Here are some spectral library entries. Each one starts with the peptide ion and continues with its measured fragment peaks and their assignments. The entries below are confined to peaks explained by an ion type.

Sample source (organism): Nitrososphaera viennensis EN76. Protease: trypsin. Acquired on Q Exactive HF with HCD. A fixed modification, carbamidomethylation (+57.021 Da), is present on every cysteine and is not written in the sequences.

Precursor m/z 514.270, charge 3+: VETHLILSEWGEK
735.328;100 (y6)|848.411;82 (y7)|519.254;67 (y4)|580.307;56 (b5)|961.495;52 (y8)|333.176;43 (y3)|201.122;41 (a2)|1074.579;40 (y9)|693.390;38 (b6)|239.113;36 (int. TH)|
721.366;35 (y12^2)|467.223;30 (b4)|159.091;27 (imm(W))|352.196;24 (int. THL)|656.846;24 (y11^2)|368.154;23 (int. ETH)|648.295;23 (y5)|481.238;21 (int. ETHL)|712.361;21 (y12-H2O^2)|147.112;21 (y1)|
552.312;21 (a5)|606.323;19 (y10^2)|229.117;18 (b2)|350.144;16 (int. ETH-H2O)|129.102;16 (y1-H2O)|251.149;13 (int. HL)|130.086;12 (y1-NH3)|290.657;11 (b5^2)|258.144;9 (y2-H2O)|439.228;8 (a4)|
465.280;8 (int. THLI)|630.286;8 (y5-H2O)|806.474;7 (b7)|276.154;7 (y2)|373.148;7 (int. EWG)|217.081;6 (int. SE)|189.086;6 (int. SE-CO)|347.198;6 (b6^2)|830.405;6 (y7-H2O)|665.397;6 (a6)|
460.179;5 (int. SEWG)|675.379;5 (b6-H2O)|223.154;5 (int. HL-CO)|647.842;5 (y11-H2O^2)|717.318;5 (y6-H2O)|449.212;5 (b4-H2O)|211.118;5 (int. TH-CO)|251.617;5 (y4-NH3^2)|875.494;5 (b8-H2O)|187.070;4 (int. GE)
Probability: 99%

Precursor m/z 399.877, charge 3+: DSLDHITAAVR
517.307;100 (y5)|175.071;71 (a2)|630.391;61 (y6)|416.260;45 (y4)|384.228;45 (y7^2)|441.741;44 (y8^2)|253.092;44 (int. DH)|498.283;39 (y9^2)|366.176;35 (int. LDH)|345.223;29 (y3)|
175.118;24 (y1)|203.066;22 (b2)|541.799;19 (y10^2)|173.128;16 (int. SL-CO)|274.186;12 (y2)|432.736;10 (y8-H2O^2)|489.278;10 (y9-H2O^2)|225.097;10 (int. DH-CO)|251.149;9 (int. HI)|223.155;9 (int. HI-CO)|
767.449;8 (y7)|568.234;7 (b5)|257.160;6 (y2-NH3)|532.794;6 (y10-H2O^2)|882.476;5 (y8)|453.207;5 (int. SLDH)|183.112;5 (int. SL-H2O)|158.092;5 (y1-NH3)|201.123;4 (int. SL)|479.259;4 (int. LDHI)|
550.222;4 (b5-H2O)|540.238;4 (a5)|328.197;4 (y3-NH3)|185.055;3 (b2-H2O)|499.298;3 (y5-H2O)|375.222;3 (y7-H2O^2)|298.139;3 (b3-H2O)|467.223;3 (int. DHIT)|244.128;3 (int. TAA)|171.112;3 (int. AV)|
173.115;3 (y3^2)|173.092;2 (int. TA)|145.097;2 (int. TA-CO)
Probability: 99%